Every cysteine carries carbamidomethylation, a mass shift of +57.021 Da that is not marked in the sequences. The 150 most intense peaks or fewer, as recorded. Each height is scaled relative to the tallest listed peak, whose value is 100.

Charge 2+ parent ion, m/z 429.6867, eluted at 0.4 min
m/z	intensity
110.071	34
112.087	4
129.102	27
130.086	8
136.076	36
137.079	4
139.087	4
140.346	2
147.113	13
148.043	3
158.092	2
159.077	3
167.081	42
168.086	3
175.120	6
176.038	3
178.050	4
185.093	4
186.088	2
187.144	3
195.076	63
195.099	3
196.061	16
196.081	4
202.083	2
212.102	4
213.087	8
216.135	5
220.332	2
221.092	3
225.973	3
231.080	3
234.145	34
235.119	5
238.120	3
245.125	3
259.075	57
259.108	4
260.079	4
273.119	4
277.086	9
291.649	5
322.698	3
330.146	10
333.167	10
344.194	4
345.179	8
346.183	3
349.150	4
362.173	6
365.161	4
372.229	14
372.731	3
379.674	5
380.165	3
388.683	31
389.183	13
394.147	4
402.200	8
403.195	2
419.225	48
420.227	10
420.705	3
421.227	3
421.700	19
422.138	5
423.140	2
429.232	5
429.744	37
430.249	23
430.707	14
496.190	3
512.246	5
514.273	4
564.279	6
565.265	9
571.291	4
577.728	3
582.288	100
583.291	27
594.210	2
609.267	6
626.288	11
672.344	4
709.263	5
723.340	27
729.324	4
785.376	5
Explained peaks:
147.113  y1
234.145  y2
419.225  y4
582.288  y5
291.649  y5(2+)
729.324  y6
365.161  y6(2+)
277.086  b2
129.102  y1-H2O
130.086  y1-NH3
216.135  y2-H2O
344.194  y3-H2O
345.179  y3-NH3
402.200  y4-NH3
564.279  y5-H2O
565.265  y5-NH3
333.167  y6-CH4SO(2+)
213.087  b2-CH4SO
259.075  b2-H2O
422.138  b3-H2O
158.092  internal GQ-CO
186.088  internal GQ
221.092  internal YG
273.119  internal GQS
349.150  internal YGQ
496.190  internal M(+15.99)YGQ
136.076  Y immonium
137.079  Y immonium iso1
260.079  b2-H2O iso1
346.183  y3-NH3 iso1
420.227  y4 iso1
421.227  y4 iso2
423.140  b3-H2O iso1
583.291  y5 iso1
ID: EM(+15.99)YGQSK
Chance of being right: 99%
Modifications: oxidation on M2
Calculated monoisotopic mass: 857.3589 Da
Bond coverage: 5 of 6
Observed mass: 857.359 Da
Residues whose order the peaks leave open: G4-Q5

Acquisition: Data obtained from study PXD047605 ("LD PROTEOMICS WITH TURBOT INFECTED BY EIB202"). Organism(s): Scophthalmus maximus. Sample details: material: liver lipid droplets; time: 48 hours post-injection; treatment: PBS injection (control). The protein sample was treated with trypsin for digestion. Fragmentation by HCD; spectra measured on Q Exactive HF.